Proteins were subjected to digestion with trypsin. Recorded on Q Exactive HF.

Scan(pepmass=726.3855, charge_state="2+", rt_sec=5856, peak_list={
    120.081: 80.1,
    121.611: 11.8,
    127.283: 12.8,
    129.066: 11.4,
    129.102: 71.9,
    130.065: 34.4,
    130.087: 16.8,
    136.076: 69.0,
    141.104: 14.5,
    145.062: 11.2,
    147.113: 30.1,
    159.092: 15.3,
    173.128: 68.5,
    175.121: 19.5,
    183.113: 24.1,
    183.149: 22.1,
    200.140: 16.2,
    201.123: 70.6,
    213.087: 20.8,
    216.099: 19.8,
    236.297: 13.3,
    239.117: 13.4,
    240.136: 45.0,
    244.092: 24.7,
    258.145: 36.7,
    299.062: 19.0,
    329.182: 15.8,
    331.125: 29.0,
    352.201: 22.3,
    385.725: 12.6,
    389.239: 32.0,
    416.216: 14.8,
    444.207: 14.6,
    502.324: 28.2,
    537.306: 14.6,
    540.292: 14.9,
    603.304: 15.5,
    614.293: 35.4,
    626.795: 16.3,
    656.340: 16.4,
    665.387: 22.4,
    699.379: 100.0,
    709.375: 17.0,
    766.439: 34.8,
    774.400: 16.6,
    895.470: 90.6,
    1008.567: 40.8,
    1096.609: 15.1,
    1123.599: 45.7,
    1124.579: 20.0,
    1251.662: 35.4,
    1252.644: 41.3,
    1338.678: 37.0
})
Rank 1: LSGADIETYLLEK [confident]
PTMs: none | Chemical formula: C65H106N14O23 | Calculated mass: 1450.7555 Da | Mass error: +0.6 ppm | Backbone bonds with an ion: 11 of 12 | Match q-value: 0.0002 | Precursor neutral mass: 1450.756 Da
Interpreted peaks:
mz,ion
129.07,internal GA
129.10,y1-H2O
130.09,y1-NH3
136.08,imm Y
145.06,internal SG
147.11,y1
173.13,a2
183.11,b2-H2O
201.12,b2
216.10,internal SGA
240.14,b3-H2O
244.09,internal GAD
258.15,b3
329.18,b4
331.13,internal SGAD
389.24,y3
416.22,a5
444.21,b5
502.32,y4
665.39,y5
766.44,y6
895.47,y7
1008.57,y8
1123.60,y9
1251.66,y11
1338.68,y12